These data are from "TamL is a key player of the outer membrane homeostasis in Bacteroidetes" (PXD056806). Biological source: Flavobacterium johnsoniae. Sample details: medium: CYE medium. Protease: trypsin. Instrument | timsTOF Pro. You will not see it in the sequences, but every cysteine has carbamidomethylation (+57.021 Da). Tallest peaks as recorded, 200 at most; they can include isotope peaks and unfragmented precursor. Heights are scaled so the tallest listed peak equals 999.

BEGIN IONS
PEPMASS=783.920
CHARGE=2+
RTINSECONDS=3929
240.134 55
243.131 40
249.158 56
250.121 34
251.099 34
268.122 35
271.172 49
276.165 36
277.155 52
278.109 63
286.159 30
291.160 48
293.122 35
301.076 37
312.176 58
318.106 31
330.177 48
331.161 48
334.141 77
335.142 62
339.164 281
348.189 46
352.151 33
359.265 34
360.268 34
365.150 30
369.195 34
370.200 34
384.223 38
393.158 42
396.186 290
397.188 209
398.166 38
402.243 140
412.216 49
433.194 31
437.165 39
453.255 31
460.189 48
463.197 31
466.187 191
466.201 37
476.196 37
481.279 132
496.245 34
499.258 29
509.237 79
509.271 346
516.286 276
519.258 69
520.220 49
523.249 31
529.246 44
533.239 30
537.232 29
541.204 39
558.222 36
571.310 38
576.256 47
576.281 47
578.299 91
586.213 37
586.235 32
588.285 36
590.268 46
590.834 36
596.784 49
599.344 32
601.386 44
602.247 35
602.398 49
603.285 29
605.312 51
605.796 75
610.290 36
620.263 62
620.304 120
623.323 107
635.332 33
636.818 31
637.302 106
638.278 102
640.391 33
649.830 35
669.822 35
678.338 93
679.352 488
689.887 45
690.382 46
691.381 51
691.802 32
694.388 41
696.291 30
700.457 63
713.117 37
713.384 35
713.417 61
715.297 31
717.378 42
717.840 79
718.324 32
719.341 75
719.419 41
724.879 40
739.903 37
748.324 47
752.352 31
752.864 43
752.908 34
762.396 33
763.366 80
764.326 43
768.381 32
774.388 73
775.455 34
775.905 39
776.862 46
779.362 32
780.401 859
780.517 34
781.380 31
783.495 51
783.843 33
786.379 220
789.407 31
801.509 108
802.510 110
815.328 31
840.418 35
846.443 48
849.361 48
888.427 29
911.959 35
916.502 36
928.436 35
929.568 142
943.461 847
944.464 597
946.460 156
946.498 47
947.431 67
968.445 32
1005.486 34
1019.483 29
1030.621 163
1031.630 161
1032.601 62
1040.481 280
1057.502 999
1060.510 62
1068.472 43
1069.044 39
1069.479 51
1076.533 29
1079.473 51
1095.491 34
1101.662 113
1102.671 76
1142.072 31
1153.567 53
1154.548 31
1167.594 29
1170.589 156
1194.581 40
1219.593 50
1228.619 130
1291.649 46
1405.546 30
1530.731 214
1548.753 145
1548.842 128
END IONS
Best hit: TSYNATQTVEIVLK (confidence 0.90)
Modifications: none | Theoretical neutral mass: 1565.8301 Da | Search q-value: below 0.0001 | From protein: DUF541 domain-containing protein (SAMN05444388_11433, A0A1M6XYU0) | Protein's organism: Flavobacterium johnsoniae | Neutral mass: 1565.825 Da
Marked peaks:
m/z 334.141: b3-H2O
m/z 352.151: b3
m/z 359.265: y3
m/z 466.187: b4
m/z 509.237: a5
m/z 537.232: b5
m/z 599.344: y11-H2O(2+)
m/z 601.386: y5
m/z 620.263: b6-H2O
m/z 638.278: b6
m/z 689.887: y12(2+)
m/z 700.457: y6
m/z 724.879: y13-NH3(2+)
m/z 748.324: b7-H2O
m/z 801.509: y7
m/z 802.510: y7+i
m/z 849.361: b8-H2O
m/z 929.568: y8
m/z 1030.621: y9
m/z 1031.630: y9+i
m/z 1095.491: b10
m/z 1101.662: y10
m/z 1102.671: y10+i
Likely also present: IYASGENLVTWADK/2 at m/z 783.89, with b2 277.155, y4 519.258, y5 620.304, y8 946.498, y11 1219.593